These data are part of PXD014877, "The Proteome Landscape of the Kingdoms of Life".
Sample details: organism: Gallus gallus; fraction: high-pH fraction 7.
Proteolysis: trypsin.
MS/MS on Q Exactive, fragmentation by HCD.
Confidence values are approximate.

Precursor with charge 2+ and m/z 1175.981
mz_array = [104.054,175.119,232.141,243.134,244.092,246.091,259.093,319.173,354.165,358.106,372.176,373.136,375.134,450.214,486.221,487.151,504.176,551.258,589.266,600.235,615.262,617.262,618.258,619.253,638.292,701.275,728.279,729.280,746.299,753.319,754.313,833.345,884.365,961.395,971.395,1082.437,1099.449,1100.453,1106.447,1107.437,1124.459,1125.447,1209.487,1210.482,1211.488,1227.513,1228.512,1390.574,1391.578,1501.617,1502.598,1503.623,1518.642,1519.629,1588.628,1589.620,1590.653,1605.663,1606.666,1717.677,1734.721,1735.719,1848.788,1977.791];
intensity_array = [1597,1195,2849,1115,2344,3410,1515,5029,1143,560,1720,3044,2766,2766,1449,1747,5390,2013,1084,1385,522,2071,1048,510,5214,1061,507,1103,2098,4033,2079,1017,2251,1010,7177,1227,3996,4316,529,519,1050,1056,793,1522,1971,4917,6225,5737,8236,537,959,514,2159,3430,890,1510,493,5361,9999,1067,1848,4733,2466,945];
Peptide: MNEELESQYQQSMDSTMSGR (prob. 99%)
Modifications: none; Chemical formula: C92H147N27O39S3; Theoretical neutral mass: 2349.9512 Da; Bonds covered: 18 of 19
Ion assignments: 104.054 M immonium | 175.119 y1 | 232.141 y2 | 243.134 int(EL) | 244.092 int(NE) | 246.091 b2 | 259.093 int(EE) | 319.173 y3 | 354.165 int(EEL-H2O) | 358.106 b3-NH3 | 372.176 int(EEL) | 373.136 int(NEE) | 375.134 b3 | 450.214 y4 | 486.221 int(NEEL) | 487.151 b4-NH3 | 504.176 b4 | 551.258 y5 | 589.266 a5 | 600.235 b5-NH3 | 617.262 b5 | 638.292 y6 | 729.280 b6-NH3 | 746.299 b6 | 753.319 y7 | 884.365 y8 | 961.395 b8 | 971.395 y9 | 1099.449 y10 | 1100.453 y10 M+1 | 1106.447 b9-H2O | 1107.437 b9-NH3 | 1124.459 b9 | 1210.482 y11-NH3 | 1211.488 y11-NH3 M+1 | 1227.513 y11 | 1228.512 y11 M+1 | 1390.574 y12 | 1391.578 y12 M+1 | 1501.617 y13-NH3 | 1518.642 y13 | 1588.628 y14-NH3 | 1589.620 y14-NH3 M+1 | 1605.663 y14 | 1606.666 y14 M+1 | 1717.677 y15-NH3 | 1734.721 y15